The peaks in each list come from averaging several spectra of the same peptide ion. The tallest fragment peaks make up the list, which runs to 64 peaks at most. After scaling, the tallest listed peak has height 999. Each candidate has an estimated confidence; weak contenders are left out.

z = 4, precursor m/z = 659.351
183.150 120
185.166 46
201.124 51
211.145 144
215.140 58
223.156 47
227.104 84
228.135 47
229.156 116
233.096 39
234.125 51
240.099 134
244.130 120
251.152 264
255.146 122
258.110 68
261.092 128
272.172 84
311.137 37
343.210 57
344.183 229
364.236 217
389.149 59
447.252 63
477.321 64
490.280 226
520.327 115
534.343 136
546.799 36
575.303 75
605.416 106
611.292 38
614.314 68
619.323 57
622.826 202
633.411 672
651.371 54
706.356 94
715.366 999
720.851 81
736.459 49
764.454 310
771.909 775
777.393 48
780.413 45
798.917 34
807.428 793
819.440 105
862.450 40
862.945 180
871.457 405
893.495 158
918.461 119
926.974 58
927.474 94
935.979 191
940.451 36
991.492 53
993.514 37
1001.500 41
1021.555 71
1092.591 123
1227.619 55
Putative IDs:
* LHILGVMEQAINAPRGDISEFAPR (high, 99%)
Modified residues: none
Elemental formula: C116H188N34O34S
Intensity explained: 82%
Backbone bonds with an ion: 18 of 23
Protein: Polyribonucleotide nucleotidyltransferase (pnp, P05055)
Species: Escherichia coli
Residues whose order the peaks leave open: L1-H2, N12-A13, P14-R15, G16-D17, P23-R24
Peak assignments: y2 +PR 272.17, y3 +A 343.21, y4 +F 490.28, y5 +E 619.32, y6 +S 706.36, y7 +I 819.44, y9 +GD 991.49, y11++ +PR 622.83, y13++ +NA 715.37, y14++ +I 771.91, y15++ +A 807.43, y16++ +Q 871.46, y17++ +E 935.98, y18++ +M 1001.50, b2 +LH 251.15, b3 +I 364.24, b4 +L 477.32, b5 +G 534.34, b6 +V 633.41, b7 +M 764.45, b8 +E 893.50, b8++ 447.25, b9 +Q 1021.56, b10 +A 1092.59, b10++ 546.80, y2-NH3 255.15, y11-NH3 1227.62, y11-NH3++ 614.31, y15-NH3++ 798.92, y16-H2O++ 862.45, y16-NH3++ 862.95, y17-H2O++ 926.97, y17-NH3++ 927.47, a2 223.16, a6 605.42, a7 736.46, int(IS) 201.12, int(IN) 228.14, int(ME-CO) 233.10, int(EQ-H2O) 240.10, int(EQ) 258.11, int(ME) 261.09, int(MEQ) 389.15

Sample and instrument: The origin of the sample is Escherichia coli. For these spectra the fragmentation method was HCD.